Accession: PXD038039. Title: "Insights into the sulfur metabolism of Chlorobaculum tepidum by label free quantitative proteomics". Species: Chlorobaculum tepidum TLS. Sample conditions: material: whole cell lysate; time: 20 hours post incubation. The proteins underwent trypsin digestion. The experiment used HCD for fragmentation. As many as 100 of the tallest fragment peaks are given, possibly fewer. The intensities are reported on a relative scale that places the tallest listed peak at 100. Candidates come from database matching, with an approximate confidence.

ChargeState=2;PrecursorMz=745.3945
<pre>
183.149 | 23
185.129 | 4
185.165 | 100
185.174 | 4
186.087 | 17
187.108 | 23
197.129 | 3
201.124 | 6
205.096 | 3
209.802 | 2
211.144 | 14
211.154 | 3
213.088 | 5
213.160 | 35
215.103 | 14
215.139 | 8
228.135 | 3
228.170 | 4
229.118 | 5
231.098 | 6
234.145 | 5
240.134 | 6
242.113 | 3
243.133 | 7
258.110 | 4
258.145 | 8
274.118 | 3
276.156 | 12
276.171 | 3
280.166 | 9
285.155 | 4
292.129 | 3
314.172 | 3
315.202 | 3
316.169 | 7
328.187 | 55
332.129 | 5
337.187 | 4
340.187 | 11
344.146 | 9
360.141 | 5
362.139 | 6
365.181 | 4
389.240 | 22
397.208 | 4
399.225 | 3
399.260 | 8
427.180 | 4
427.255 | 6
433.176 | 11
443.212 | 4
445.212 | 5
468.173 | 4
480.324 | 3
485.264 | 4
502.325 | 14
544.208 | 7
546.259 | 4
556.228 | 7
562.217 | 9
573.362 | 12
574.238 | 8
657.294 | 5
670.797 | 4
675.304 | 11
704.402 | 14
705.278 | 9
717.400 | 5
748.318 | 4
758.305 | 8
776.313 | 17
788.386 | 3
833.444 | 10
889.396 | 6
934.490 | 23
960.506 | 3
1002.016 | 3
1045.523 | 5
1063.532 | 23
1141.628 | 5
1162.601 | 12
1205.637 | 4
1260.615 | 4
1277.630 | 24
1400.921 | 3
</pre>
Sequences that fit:
1. IVDVETEMAIIEK, 99%
Calculated mass: 1488.7745 Da
Bonds covered: 10 of 12
Measured neutral mass: 1488.774 Da
Stretches of unproven order: I1-V2, E12-K13
Fragment assignments: 185.129 AI internal, 185.165 a2, 187.108 VD-CO internal, 201.124 VE-CO internal, 213.088 ET-H2O internal, 213.160 b2, 215.103 VD internal, 215.139 IE-CO internal, 229.118 VE internal, 231.098 ET internal, 243.133 IE internal, 258.145 y2-H2O, 276.156 y2, 314.172 VDV internal, 316.169 MAI internal, 328.187 b3, 332.129 EMA internal, 344.146 DVE internal, 360.141 ETE internal, 362.139 TEM internal, 389.240 y3, 399.260 a4, 427.255 b4, 433.176 TEMA internal, 443.212 VDVE internal, 445.212 EMAI internal, 502.325 y4, 573.362 y5, 704.402 y6, 833.444 y7, 934.490 y8, 1045.523 y9-H2O, 1063.532 y9, 1162.601 y10, 1260.615 y11-NH3, 1277.630 y11